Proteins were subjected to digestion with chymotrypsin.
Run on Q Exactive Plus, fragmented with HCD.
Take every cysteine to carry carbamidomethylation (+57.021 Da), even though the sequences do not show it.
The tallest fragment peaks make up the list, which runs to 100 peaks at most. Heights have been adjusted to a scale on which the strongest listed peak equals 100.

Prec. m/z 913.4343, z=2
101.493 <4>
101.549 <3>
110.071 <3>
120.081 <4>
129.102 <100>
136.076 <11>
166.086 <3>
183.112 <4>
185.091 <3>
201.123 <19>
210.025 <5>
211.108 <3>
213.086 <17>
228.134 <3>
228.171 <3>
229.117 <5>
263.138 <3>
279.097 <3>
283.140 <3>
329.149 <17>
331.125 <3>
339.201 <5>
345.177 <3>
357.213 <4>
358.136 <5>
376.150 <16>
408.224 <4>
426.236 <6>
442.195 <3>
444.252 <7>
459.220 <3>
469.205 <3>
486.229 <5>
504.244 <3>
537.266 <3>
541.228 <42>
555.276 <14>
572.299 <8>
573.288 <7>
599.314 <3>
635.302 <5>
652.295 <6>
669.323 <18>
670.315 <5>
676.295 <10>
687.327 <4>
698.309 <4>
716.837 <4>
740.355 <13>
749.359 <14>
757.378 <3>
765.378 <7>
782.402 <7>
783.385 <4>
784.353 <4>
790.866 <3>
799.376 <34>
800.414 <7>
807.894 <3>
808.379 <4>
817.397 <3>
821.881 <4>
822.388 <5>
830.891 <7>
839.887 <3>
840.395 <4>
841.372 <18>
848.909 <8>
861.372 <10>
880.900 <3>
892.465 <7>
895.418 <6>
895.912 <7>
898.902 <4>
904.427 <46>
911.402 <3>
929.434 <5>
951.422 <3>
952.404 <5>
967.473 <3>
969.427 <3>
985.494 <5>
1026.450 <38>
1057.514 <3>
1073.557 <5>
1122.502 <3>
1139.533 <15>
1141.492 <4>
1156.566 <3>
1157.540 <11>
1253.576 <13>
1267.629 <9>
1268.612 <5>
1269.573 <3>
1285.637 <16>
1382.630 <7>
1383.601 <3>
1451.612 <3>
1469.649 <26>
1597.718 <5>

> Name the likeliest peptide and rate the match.
#1 EVKSENLGQGDKPDYF, 0.99

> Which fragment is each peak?
120.08 immonium F; 136.08 immonium Y; 166.09 y1; 185.09 PD-CO internal; 201.12 a2; 211.11 b2-H2O; 213.09 PD internal; 228.13 NL internal; 228.17 VK internal; 229.12 b2; 279.10 DY internal; 329.15 y2; 331.13 SEN internal; 339.20 b3-H2O; 345.18 KSE internal; 357.21 b3; 358.14 GQGD internal; 376.15 PDY internal; 426.24 b4-H2O; 459.22 KSEN internal; 504.24 KPDY internal; 541.23 y4; 555.28 b5-H2O; 573.29 b5; 652.30 y5-NH3; 669.32 y5; 687.33 b6; 740.36 b14-H2O 2+; 749.36 b14 2+; 782.40 b7-H2O; 783.39 b7-NH3; 784.35 y6; 790.87 y14-NH3 2+; 799.38 y14 2+; 800.41 b7; 821.88 b15-H2O 2+; 822.39 b15-H2O 2+ M+1; 830.89 b15 2+; 841.37 y7; 848.91 y15 2+; 904.43 parent-H2O 2+; 951.42 y8-H2O; 952.40 y8-NH3; 967.47 b9-H2O; 969.43 y8; 985.49 b9; 1026.45 y9; 1122.50 y10-NH3; 1139.53 y10; 1157.54 b11; 1253.58 y11; 1267.63 b12-H2O; 1268.61 b12-NH3; 1285.64 b12; 1382.63 y12; 1469.65 y13